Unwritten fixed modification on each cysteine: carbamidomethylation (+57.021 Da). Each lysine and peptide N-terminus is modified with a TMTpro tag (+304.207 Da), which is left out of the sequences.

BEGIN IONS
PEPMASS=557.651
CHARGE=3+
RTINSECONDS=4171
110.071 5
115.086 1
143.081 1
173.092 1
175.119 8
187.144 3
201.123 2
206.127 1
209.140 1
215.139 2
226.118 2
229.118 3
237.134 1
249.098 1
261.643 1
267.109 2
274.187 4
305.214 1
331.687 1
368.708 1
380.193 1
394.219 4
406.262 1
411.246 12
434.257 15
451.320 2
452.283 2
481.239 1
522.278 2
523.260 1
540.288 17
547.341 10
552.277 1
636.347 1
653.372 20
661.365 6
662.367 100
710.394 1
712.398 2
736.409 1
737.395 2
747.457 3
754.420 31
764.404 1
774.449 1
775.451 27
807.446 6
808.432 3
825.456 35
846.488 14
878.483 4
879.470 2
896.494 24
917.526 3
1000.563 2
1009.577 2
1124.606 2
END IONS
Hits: {"EIDIAATLEHVR": "secure, 99%"}
Modified residues: only the fixed ones
Monoisotopic mass: 1669.9324 Da
Matched intensity: 95%
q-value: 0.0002
Species: Rattus norvegicus
Residues the ladder does not order: none
Fragment ions: {"immonium H": 110.071, "AA-CO internal": 115.086, "AA internal": 143.081, "AT internal": 173.092, "y1": 175.119, "TL-CO internal": 187.144, "ID-CO internal": 201.123, "y3 2+": 206.127, "HV-CO internal": 209.140, "TL internal": 215.139, "ID internal": 229.118, "HV internal": 237.134, "EH-H2O internal": 249.098, "y4-H2O 2+": 261.643, "EH internal": 267.109, "y2": 274.187, "whole tag": 305.214, "y6-H2O 2+": 368.708, "LEH internal": 380.193, "y3-NH3": 394.219, "a1": 406.262, "y3": 411.246, "b1": 434.257, "TLEH internal": 481.239, "y4-H2O": 522.278, "y4-NH3": 523.260, "y4": 540.288, "b2": 547.341, "y5-NH3": 636.347, "y5": 653.372, "b3": 662.367, "y6-H2O": 736.409, "y6-NH3": 737.395, "a4": 747.457, "y6": 754.420, "b4": 775.451, "y7-H2O": 807.446, "y7-NH3": 808.432, "y7": 825.456, "b5": 846.488, "y8-H2O": 878.483, "y8-NH3": 879.470, "y8": 896.494, "b6": 917.526, "b7-H2O": 1000.563, "y9": 1009.577, "y10": 1124.606}

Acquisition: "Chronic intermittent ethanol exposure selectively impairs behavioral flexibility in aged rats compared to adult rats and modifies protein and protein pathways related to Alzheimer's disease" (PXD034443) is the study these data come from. Species of origin: Rattus norvegicus. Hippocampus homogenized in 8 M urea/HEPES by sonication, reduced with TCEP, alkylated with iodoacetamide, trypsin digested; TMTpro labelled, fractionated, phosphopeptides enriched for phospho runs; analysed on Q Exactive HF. Sample details: material: hippocampus; time: young adult (8 weeks old at start); tmt mix: ethanol gavage and water gavage rats; fraction: 21. Proteolysis was carried out with trypsin. MS instrument: Q Exactive HF.